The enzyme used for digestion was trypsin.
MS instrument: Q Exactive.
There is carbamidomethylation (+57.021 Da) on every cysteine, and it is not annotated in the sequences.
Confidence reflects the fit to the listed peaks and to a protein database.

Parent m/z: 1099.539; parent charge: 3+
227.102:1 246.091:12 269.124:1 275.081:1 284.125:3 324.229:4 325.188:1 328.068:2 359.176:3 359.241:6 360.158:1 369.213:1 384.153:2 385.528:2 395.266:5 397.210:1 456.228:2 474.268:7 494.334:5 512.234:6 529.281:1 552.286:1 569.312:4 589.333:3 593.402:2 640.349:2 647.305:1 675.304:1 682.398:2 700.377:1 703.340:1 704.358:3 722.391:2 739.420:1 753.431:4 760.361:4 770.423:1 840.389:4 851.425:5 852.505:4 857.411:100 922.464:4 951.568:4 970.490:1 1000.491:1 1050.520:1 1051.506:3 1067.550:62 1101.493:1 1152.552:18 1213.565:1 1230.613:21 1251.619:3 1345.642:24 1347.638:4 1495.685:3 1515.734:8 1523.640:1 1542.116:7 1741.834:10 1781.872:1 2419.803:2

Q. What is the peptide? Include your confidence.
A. MNIPIIAVVDTNCNPEGIDYPIPGNDDAIR
Confidence in the match: 0.99

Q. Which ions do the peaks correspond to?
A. 227.102 -> int PE, 246.091 -> b2+, 269.124 -> int PGN, 275.081 -> int NC, 284.125 -> int PEG, 324.229 -> int IPI, 325.188 -> int NIP, 359.176 -> b3+, 359.241 -> y3+, 384.153 -> int PGND, 395.266 -> int PIIA, 397.210 -> int PEGI, 456.228 -> b4+, 474.268 -> y4+, 494.334 -> int PIIAV, 512.234 -> int PEGID, 552.286 -> b5-NH3+, 569.312 -> b5+, 593.402 -> int PIIAVV, 675.304 -> int PEGIDY, 682.398 -> b6+, 703.340 -> y6+, 753.431 -> b7+, 760.361 -> y7+, 840.389 -> y8-NH3+, 852.505 -> b8+, 857.411 -> y8+, 951.568 -> b9+, 970.490 -> y9+, 1050.520 -> y10-NH3+, 1067.550 -> y10+, 1230.613 -> y11+, 1345.642 -> y12+, 1515.734 -> y14+, 1741.834 -> y16+, 1781.872 -> b16+

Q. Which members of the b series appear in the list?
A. b2, b3, b4, b5, b6, b7, b8, b9 and b16.